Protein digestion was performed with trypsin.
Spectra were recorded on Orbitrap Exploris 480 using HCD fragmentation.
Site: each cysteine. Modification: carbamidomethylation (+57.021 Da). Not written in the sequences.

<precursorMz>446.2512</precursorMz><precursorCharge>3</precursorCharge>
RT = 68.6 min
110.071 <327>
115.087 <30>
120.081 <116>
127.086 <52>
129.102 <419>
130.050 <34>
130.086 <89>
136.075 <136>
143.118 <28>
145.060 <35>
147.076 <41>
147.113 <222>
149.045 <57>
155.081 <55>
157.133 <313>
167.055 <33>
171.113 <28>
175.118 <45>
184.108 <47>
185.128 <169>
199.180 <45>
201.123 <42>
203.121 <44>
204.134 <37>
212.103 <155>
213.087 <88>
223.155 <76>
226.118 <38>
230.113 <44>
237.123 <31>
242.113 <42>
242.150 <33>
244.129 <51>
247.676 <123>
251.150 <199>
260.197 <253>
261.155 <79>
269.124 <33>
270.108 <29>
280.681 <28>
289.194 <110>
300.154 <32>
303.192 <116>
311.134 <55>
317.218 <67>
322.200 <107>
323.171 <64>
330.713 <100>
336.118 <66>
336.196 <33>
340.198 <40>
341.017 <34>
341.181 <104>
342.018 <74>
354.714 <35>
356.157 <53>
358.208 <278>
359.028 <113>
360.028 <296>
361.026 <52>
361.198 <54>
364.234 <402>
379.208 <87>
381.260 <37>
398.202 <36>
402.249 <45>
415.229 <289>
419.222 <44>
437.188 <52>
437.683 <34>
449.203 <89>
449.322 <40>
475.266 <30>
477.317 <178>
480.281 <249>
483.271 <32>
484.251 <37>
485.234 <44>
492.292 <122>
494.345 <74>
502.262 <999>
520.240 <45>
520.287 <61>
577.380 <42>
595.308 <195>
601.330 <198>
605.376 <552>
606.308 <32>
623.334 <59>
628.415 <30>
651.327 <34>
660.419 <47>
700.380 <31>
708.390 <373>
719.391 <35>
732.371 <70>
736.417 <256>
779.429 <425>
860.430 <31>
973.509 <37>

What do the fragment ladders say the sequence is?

The precursor at m/z 446.2512 with charge 3+ has a neutral mass of 1335.732 Da.

y series, C-terminal end first, starting from the mass of water plus a proton (19.018):
y1 147.113: +128.095 = K
y2 261.155: +114.042 = N
y3 358.208: +97.053 = P
y4 415.229: +57.021 = G
y5 502.262: +87.033 = S
y6 601.330: +99.068 = V
y7 732.371: +131.041 = M
y8 860.430: +128.059 = Q
y9 973.509: +113.079 = L/I
What remains between the final y ion and the whole peptide (MH+)? 363.23 = residues not identified by this step

b series, read from the N-terminus, starting from a proton (1.007):
b ion 364.234: +363.227 = residues not identified by this step
b ion 477.317: +113.083 = L/I
b ion 605.376: +128.059 = Q
b ion 736.417: +131.041 = M

These singly charged ions give only part of the sequence: (363.227 Da)LQMVSGPNK. Any L could be I.

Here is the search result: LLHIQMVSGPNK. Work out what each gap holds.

Gap 363.227 -> LLH (363.227)
Total: 1335.733 Da calculated, 1335.732 Da from the precursor.

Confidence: almost certain
What each peak is: immonium H = 110.071; internal GP-CO = 127.086; y_1-H2O = 129.102; y_1-NH3 = 130.086; internal SG = 145.060; y_1 = 147.113; internal GP = 155.081; internal PN-CO = 184.108; a_2 = 199.180; internal PN = 212.103; internal LH-CO = 223.155; internal SGP = 242.113; internal IQ = 242.150; y_2-NH3 = 244.129; internal LH = 251.150; y_2 = 261.155; internal GPN = 269.124; b_5++ = 303.192; y_3-H2O = 340.198; y_3-NH3 = 341.181; internal SGPN = 356.157; y_3 = 358.208; b_3 = 364.234; internal HIQ = 379.208; y_4-NH3 = 398.202; y_4 = 415.229; a_4 = 449.322; b_4 = 477.317; y_5-H2O = 484.251; y_5-NH3 = 485.234; internal LHIQ = 492.292; y_5 = 502.262; a_5 = 577.380; y_6 = 601.330; b_5 = 605.376; b_6-NH3 = 719.391; y_7 = 732.371; b_6 = 736.417; y_8 = 860.430; y_9 = 973.509